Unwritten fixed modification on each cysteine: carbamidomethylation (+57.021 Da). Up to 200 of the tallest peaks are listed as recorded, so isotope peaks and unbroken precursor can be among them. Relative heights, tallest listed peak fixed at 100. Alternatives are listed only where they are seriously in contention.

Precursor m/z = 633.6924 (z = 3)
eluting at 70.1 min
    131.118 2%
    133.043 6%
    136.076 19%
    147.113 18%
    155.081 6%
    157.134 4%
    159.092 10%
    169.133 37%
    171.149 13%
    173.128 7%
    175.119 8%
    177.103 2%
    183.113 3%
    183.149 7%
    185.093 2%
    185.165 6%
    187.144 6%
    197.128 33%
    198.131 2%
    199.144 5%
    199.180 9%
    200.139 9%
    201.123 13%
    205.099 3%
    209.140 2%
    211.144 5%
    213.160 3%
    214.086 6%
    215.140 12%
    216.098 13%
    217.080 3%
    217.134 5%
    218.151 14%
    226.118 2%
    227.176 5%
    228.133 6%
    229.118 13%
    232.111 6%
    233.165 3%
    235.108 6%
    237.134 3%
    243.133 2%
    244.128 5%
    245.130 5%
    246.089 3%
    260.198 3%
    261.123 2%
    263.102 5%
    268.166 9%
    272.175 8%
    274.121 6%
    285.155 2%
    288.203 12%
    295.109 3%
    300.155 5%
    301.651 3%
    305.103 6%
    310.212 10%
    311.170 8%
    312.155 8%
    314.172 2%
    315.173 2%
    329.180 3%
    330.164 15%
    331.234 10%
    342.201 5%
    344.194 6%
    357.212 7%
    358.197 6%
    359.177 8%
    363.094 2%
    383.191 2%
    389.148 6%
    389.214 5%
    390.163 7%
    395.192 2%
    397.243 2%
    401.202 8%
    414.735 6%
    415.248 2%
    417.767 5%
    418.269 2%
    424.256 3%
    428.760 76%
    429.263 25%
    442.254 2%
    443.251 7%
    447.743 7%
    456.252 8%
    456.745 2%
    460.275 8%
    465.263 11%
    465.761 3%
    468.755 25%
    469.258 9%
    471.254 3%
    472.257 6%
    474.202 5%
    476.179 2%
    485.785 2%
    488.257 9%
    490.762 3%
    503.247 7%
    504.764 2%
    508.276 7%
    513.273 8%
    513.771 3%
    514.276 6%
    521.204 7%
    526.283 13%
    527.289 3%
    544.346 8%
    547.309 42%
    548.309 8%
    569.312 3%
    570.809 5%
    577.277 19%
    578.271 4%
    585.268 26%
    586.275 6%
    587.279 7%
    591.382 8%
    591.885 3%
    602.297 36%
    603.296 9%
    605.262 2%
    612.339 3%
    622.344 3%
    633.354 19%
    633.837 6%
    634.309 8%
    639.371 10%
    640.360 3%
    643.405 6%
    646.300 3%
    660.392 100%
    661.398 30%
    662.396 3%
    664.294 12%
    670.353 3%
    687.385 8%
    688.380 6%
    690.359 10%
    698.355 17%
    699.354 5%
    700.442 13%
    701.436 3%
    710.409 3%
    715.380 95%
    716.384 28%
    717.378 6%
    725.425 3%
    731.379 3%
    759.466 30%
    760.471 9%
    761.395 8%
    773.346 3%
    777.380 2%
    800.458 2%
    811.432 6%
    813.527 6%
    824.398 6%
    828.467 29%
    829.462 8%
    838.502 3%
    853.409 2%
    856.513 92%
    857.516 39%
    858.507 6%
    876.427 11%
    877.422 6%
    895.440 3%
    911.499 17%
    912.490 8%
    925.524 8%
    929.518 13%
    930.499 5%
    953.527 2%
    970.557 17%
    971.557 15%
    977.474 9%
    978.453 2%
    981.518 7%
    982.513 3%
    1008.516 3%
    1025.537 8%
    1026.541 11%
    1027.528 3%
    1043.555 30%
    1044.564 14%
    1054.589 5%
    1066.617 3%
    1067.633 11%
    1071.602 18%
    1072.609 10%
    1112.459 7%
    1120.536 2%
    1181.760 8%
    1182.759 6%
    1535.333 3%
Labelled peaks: {"147.113": "y1 +K", "218.151": "y2 +A", "331.234": "y3 +I", "460.275": "y4 +E", "547.309": "y5 +S", "660.392": "y6 +I", "759.466": "y7 +V", "856.513": "y8 +P", "428.760": "y8++", "970.557": "y9 +N", "485.785": "y9++", "1071.602": "y10 +T", "244.128": "b2 +KD", "357.212": "b3 +L", "488.257": "b4 +M", "602.297": "b5 +N", "301.651": "b5++", "715.380": "b6 +I", "358.197": "b6++", "828.467": "b7 +L", "414.735": "b7++", "929.518": "b8 +T", "465.263": "b8++", "1043.555": "b9 +N", "570.809": "b10++ +P", "200.139": "y2-H2O", "201.123": "y2-NH3", "443.251": "y4-NH3", "838.502": "y8-H2O", "953.527": "y9-NH3", "1054.589": "y10-NH3", "226.118": "b2-H2O", "585.268": "b5-NH3", "698.355": "b6-NH3", "811.432": "b7-NH3", "911.499": "b8-H2O", "912.490": "b8-NH3", "456.252": "b8-H2O++", "456.745": "b8-NH3++", "1025.537": "b9-H2O", "1026.541": "b9-NH3", "513.273": "b9-H2O++", "687.385": "a6", "169.133": "int(PV-CO)", "185.165": "int(VI-CO)", "187.144": "int(LT-CO)", "197.128": "int(PV)", "199.180": "int(IL-CO)", "213.160": "int(VI)", "215.140": "int(LT)", "216.098": "int(TN)", "217.080": "int(SE)", "227.176": "int(IL)", "228.133": "int(NI)", "229.118": "int(DL)", "243.133": "int(EI)", "245.130": "int(LM)", "246.089": "int(MN)", "310.212": "int(PVI)", "311.170": "int(NPV)", "312.155": "int(ISE-H2O)", "314.172": "int(EIA)", "329.180": "int(LTN)", "330.164": "int(ISE)", "359.177": "int(LMN)", "397.243": "int(PVIS)", "401.202": "int(SEIA)", "424.256": "int(NPVI)", "472.257": "int(LMNI)", "474.202": "int(DLMN)", "526.283": "int(PVISE)", "639.371": "int(PVISEI)", "198.131": "int(PV) M+1", "429.263": "y8++ M+1", "465.761": "b8++ M+1", "513.771": "b9-H2O++ M+1", "527.289": "int(PVISE) M+1", "548.309": "y5 M+1", "586.275": "b5-NH3 M+1", "603.296": "b5 M+1", "661.398": "y6 M+1", "662.396": "y6 M+2", "699.354": "b6-NH3 M+1", "716.384": "b6 M+1", "760.471": "y7 M+1", "829.462": "b7 M+1", "857.516": "y8 M+1", "971.557": "y9 M+1", "1044.564": "b9 M+1", "1072.609": "y10 M+1"}
Suggested sequence: KDLMNILTNPVISEIAK
Confidence: 99%
Mods: none
Molecular formula: C84H147N21O26S
Calculated monoisotopic mass: 1898.0547 Da
Cleavages seen: 15 of 16
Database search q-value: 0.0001
From protein: NADP-dependent oxidoreductase domain-containing protein (PSYICH_LOCUS2771, A0A9P0CIH6)
Location: 127-143
Species: Psylliodes chrysocephalus
Residues whose order the peaks leave open: K1-D2

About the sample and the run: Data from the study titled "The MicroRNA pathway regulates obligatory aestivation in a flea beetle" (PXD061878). The sample material stems from Psylliodes chrysocephalus. Sample conditions: material: whole body, adult females (pool of 4). Protein cleavage by trypsin. Instrument: Q Exactive, HCD.